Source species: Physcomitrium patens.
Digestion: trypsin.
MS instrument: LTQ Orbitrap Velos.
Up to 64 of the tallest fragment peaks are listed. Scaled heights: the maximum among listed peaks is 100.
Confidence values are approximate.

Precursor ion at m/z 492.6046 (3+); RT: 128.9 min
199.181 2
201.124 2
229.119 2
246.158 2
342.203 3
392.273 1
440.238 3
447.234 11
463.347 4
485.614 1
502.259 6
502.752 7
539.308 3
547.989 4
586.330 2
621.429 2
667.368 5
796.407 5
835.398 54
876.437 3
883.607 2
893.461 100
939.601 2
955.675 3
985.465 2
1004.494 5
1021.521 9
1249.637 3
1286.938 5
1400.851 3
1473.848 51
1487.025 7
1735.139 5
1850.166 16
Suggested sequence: ILDIQPEQVHQR
Confidence: 99%
Other contenders: none in contention
Mods: none
Chemical formula: C64H106N20O20
Bonds covered: 8 of 11
Observed mass: 1474.792 Da
Peak labels: 199.181 (a2), 201.124 (internal-LD-CO), 229.119 (internal-LD), 342.203 (b3), 440.238 (y3), 447.234 (y7(2+)), 502.259 (y8-H2O(2+)), 502.752 (y8-NH3(2+)), 539.308 (y4), 667.368 (y5), 796.407 (y6), 876.437 (y7-NH3), 893.461 (y7), 1004.494 (y8-NH3), 1021.521 (y8), 1249.637 (y10)